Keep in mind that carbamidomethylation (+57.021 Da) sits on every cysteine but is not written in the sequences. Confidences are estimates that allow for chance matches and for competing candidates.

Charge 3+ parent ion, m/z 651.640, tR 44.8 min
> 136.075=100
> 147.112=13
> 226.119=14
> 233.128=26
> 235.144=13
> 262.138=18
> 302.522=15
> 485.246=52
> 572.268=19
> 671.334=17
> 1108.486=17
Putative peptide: NKGGQPYTDGTYVYFDK
Est. probability: 90%
Runners-up: nothing close
PTMs: none; Chemical formula: C89H125N21O29; Monoisotopic mass: 1951.8952 Da; Explained intensity: 77%; Bonds covered: 5 of 16; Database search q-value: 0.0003; Order not shown by the fragments: N1-Q5, P6-Y12, Y14-F15
Annotation:
ion	m/z
imm(Y)	136.08
y1	147.11
b2-NH3	226.12
y2	262.14
b5	485.25
y4	572.27
y5	671.33

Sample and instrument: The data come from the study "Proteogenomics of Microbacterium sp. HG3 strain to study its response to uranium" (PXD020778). The specimen is from Microbacterium sp. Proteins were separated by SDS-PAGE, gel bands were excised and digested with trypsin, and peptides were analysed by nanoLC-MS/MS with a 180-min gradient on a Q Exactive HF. Sample details: strain: HG3. The protein sample was treated with trypsin for digestion. The experiment used Q Exactive HF as its mass spectrometer.